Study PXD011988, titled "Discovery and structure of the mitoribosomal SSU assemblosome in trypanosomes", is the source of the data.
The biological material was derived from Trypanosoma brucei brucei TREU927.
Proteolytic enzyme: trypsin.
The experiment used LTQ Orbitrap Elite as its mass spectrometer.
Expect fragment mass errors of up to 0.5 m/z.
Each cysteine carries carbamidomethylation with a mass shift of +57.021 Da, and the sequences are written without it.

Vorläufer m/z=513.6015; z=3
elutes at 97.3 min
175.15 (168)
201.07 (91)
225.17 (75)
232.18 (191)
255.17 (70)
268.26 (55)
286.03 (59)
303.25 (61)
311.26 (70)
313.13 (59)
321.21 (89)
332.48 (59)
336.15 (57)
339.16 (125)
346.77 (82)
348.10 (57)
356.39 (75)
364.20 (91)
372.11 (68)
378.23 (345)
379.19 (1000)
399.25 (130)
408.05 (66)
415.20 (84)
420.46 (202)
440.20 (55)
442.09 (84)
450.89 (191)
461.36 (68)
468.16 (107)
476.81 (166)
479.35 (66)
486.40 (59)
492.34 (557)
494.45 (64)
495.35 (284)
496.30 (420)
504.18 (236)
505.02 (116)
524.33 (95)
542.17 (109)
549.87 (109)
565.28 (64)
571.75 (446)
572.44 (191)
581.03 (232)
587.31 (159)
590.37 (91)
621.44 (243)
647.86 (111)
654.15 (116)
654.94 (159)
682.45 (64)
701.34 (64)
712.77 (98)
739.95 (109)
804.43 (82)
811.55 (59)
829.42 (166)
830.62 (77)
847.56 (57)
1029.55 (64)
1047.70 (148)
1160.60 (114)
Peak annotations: 175.15 [y1], 232.18 [y2], 346.77 [y6++], 379.19 [y3], 415.20 [b8-H2O++], 420.46 [y7++], 440.20 [b5-H2O], 450.89 [b9-H2O++], 476.81 [y8++], 492.34 [y4], 524.33 [b10++], 571.75 [b11-H2O++], 581.03 [b11++], 587.31 [b6], 621.44 [y5], 682.45 [b7-H2O], 712.77 [y12++], 829.42 [b8-H2O], 847.56 [b8], 1029.55 [b10-H2O], 1160.60 [b11]
Match: GGTIEELFAELFGR
Certainty: high
Formula: C70H107N17O22; Theoretical neutral mass: 1537.7777 Da; Protein: pyruvate dehydrogenase (acetyl-transferring) (Tb10.389.0890, Q388X3); Protein's organism: Trypanosoma brucei; Measured neutral mass: 1537.783 Da